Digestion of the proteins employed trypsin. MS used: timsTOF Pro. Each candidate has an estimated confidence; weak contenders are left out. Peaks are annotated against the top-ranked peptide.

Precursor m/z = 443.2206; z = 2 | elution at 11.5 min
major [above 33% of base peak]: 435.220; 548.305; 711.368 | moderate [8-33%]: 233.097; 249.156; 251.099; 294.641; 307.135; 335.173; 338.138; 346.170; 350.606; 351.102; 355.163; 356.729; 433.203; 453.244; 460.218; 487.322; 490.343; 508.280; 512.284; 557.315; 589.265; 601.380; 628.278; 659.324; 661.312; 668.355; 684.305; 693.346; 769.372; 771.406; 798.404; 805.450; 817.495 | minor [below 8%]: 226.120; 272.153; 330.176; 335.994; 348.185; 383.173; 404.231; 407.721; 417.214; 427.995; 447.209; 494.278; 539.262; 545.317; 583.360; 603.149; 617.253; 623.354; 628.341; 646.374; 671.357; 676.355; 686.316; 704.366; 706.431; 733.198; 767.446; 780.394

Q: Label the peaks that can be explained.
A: 330.176 (y_3-H2O+), 338.138 (b_3+), 348.185 (y_3+), 417.214 (y_4-H2O+), 433.203 (b_4-H2O+), 435.220 (y_4+), 548.305 (y_5+), 693.346 (y_6-H2O+), 711.368 (y_6+), 780.394 (y_7-H2O+), 798.404 (y_7+)

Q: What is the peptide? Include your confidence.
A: SSYLSSNK (confidence 99%)

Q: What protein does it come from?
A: T9SS C-terminal target domain-containing protein (SAMN05444388_104392, A0A1M5N246), residues 260 to 267.